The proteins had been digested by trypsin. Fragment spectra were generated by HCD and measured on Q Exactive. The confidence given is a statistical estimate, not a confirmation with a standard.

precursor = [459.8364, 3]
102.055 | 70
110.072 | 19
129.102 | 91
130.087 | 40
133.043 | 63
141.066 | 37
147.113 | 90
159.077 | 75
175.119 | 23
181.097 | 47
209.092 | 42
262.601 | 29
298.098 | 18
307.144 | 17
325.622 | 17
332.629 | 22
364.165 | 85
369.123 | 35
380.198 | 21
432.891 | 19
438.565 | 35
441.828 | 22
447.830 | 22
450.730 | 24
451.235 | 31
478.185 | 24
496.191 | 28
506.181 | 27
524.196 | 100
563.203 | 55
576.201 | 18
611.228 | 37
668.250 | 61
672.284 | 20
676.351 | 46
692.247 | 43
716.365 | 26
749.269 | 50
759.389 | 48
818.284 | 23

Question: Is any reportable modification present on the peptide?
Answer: Yes. What should be reported: carbamidomethylation on C3, carbamidomethylation on C9 and carbamidomethylation on C11.

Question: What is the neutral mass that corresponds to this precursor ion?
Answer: The m/z less the proton mass (1.00728), all multiplied by 3, is 1376.487 Da.

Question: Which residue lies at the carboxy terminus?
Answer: Lysine, K.

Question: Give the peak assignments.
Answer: 147.113 y1 +K; 307.144 y2 +C[Carbamidomethyl]; 364.165 y3 +G; 611.228 y5 +SC[Carbamidomethyl]; 668.250 y6 +G; 496.191 y9 2+ +HGE; 576.201 y10 2+ +C[Carbamidomethyl]; 524.196 b4; 262.601 b4 2+; 129.102 y1-H2O; 130.087 y1-NH3; 325.622 y6-H2O 2+; 209.092 b2-H2O; 369.123 b3-H2O; 506.181 b4-H2O; 563.203 b5-H2O; 692.247 b6-H2O; 749.269 b7-H2O; 102.055 a1; 298.098 int(C[Carbamidomethyl]H); 110.072 immonium H; 133.043 immonium C(cam)

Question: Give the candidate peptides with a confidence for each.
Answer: EPC[Carbamidomethyl]HGEGSC[Carbamidomethyl]GC[Carbamidomethyl]K, near certain, 99%